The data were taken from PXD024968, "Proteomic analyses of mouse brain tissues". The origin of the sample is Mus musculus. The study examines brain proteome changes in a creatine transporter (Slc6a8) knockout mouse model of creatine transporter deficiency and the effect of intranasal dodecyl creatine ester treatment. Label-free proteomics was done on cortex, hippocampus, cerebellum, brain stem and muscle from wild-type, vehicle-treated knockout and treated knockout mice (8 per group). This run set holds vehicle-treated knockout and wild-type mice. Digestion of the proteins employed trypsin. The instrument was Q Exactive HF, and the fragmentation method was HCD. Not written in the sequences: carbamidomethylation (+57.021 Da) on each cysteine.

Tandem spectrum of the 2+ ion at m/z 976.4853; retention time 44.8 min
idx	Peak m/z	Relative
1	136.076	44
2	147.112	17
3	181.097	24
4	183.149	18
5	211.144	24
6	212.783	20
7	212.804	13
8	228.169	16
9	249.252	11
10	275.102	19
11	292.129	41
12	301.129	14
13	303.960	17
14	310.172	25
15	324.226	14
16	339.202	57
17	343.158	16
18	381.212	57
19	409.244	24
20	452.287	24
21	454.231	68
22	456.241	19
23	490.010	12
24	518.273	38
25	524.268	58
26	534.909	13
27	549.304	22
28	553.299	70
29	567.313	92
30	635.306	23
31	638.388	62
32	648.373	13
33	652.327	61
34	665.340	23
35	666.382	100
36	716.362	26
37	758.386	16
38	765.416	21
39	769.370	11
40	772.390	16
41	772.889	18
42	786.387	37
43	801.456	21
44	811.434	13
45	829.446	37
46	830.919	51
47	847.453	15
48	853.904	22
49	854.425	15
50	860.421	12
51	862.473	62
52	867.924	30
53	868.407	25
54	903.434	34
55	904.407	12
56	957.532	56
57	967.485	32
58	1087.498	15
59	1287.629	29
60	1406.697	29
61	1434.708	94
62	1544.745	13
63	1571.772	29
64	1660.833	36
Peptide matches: {"YQPEGGRDAISIFHYAK": "highly likely"}
Mods: none
Cleavages seen: 7 of 16
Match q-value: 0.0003
Protein: Myelin protein P0 (Mpz, P27573)
Position in protein: 68-84
Measured neutral mass: 1950.956 Da
Fragment ions: 136.076 (imm. Y), 147.112 (y1), 275.102 (b2-NH3), 292.129 (b2), 381.212 (y3), 518.273 (y4), 635.306 (b12-H2O^2), 665.340 (y5), 786.387 (b14^2), 830.919 (y15^2), 847.453 (y7-H2O), 867.924 (b15^2), 903.434 (b16^2), 967.485 (precursor-H2O^2), 1087.498 (b10), 1287.629 (b12), 1406.697 (a13), 1434.708 (b13), 1571.772 (b14), 1660.833 (y15)